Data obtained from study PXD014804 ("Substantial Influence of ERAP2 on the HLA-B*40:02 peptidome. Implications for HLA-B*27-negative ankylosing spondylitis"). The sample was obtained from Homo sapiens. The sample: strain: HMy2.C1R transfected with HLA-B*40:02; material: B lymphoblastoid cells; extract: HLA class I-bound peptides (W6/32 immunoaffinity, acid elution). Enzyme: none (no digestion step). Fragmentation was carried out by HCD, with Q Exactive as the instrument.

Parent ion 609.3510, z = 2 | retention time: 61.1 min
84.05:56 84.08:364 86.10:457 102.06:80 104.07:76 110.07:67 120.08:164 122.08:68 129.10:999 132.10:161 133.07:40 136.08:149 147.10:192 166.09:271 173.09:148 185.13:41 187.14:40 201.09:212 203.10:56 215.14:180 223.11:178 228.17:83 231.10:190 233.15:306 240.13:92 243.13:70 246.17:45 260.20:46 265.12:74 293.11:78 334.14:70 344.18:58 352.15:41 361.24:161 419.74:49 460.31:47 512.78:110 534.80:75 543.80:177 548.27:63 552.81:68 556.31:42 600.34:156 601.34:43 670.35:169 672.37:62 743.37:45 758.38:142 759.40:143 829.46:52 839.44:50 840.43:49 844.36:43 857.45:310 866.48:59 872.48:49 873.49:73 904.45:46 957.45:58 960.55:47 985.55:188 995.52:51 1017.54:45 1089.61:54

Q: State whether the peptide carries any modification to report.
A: No, nothing to report.

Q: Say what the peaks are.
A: y1+ +L at 132.10, y2+ +T at 233.15, y3+ +K at 361.24, y4+ +V at 460.31, y8+ at 960.55, b6+ at 758.38, b7+ +V at 857.45, b8+ +K at 985.55, b9++ +T at 543.80, y2-H2O+ at 215.14, b2-H2O+ at 240.13, b7-H2O+ at 839.44, b7-NH3+ at 840.43, b9-H2O++ at 534.80, a7+ at 829.46, prec-H2O++ at 600.34, immonium E-H2O at 84.05, immonium K-NH3 at 84.08, immonium L/I at 86.10, immonium E at 102.06

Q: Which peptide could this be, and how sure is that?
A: KENWTVVKTL (99%)